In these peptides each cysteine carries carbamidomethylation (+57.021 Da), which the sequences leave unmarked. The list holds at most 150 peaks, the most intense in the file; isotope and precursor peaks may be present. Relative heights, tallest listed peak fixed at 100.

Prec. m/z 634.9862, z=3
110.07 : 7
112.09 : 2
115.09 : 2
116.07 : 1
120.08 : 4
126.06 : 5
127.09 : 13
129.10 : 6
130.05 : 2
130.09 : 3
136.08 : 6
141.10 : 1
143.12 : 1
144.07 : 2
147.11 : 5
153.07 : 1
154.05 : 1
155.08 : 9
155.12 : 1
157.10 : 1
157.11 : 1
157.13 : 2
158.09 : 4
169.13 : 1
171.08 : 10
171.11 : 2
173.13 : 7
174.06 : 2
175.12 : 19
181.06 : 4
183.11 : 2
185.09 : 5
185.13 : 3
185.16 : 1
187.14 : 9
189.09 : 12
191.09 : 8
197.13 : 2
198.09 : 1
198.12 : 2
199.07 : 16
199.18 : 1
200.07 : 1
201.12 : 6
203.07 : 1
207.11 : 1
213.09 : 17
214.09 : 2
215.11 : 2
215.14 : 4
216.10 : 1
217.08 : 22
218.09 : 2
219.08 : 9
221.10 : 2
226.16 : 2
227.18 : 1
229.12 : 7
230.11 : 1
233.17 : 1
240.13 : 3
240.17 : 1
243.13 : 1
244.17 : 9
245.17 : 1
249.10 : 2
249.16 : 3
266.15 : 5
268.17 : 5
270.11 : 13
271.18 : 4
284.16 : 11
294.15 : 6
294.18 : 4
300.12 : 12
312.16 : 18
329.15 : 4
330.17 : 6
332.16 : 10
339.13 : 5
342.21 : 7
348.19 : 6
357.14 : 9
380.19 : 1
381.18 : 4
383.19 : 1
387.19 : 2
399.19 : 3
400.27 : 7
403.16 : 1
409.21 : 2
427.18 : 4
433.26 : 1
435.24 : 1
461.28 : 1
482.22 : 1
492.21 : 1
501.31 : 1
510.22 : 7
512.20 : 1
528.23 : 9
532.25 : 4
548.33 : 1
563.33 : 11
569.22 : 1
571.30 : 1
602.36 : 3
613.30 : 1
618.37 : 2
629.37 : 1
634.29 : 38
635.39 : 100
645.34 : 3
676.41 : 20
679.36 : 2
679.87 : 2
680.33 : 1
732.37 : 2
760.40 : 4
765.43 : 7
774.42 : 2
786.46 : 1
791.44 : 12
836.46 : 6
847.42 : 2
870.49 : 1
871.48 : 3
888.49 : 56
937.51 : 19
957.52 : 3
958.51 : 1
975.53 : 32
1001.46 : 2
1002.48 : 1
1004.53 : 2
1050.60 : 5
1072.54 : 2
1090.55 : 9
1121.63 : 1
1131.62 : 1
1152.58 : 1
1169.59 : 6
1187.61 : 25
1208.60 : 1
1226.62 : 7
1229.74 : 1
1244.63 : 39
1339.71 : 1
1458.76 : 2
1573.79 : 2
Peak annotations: 888.49: y_7+; 1244.63: y_11+; 975.53: y_8+; 1187.61: y_10+; 217.08: b_2+; 676.41: y_5+; 312.16: b_3-H2O+; 213.09: internal PD; 199.07: b_2-H2O+; 270.11: internal GPD; 127.09: internal GP-CO; 791.44: y_6+; 189.09: a_2+; 300.12: internal PDS; 563.33: y_4+; 528.23: b_5-H2O+; 357.14: internal GPDS; 1090.55: y_9+; 155.08: internal GP; 187.14: internal TL-CO; 244.17: y_2+; 400.27: y_3+; 173.13: internal SI-CO; 229.12: internal ID; 1226.62: y_11-H2O+; 136.08: Y immonium; 330.17: b_3+; 129.10: y_1-H2O+; 1169.59: y_10-H2O+; 201.12: internal SI; 268.17: internal LGP; 185.09: internal SP; 147.11: y_1+; 427.18: b_4-H2O+; 215.14: internal TL; 957.52: y_8-H2O+; 871.48: y_7-NH3+; 645.34: internal PDLYR; 130.09: y_1-NH3+; 679.36: y_12++; 1072.54: y_9-H2O+; 387.19: internal DTLG; 226.16: y_2-H2O+; 197.13: internal TL-H2O; 218.09: b_2+ isotope; 1458.76: y_13+; 183.11: internal SI-H2O; 112.09: R-NH3 immonium; 1573.79: y_14+; 774.42: y_6-NH3+; 214.09: internal PD isotope; 171.11: internal LG; 200.07: b_2-H2O+ isotope; 433.26: internal LYR; 383.19: internal LGPD; 157.10: internal SP-CO; 512.20: internal PDSPD; 203.07: internal DS; 1339.71: y_12-H2O+; 245.17: y_2+ isotope; 143.12: internal LG-CO; 870.49: y_7-H2O+
Best hit: ESIDTLGPDSPDLYRPK (confidence 99%)
Precursor mass error: -0.2 ppm; Share of listed intensity explained: 55%; Precursor neutral mass: 1901.937 Da; Stretches of unproven order: E1-S2

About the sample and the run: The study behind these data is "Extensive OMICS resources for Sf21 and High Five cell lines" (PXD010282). Species in the dataset: Spodoptera frugiperda and Trichoplusia ni. Recorded for this sample: strain: Sf21; material: cells; extract: tryptic peptides, high pH reversed-phase prefractionated; method: MaxQuant Andromeda peak list, HCD FTMS. The digesting enzyme was trypsin. Multiply charged fragments may be listed at their singly charged m/z, since the data were charge-deconvoluted.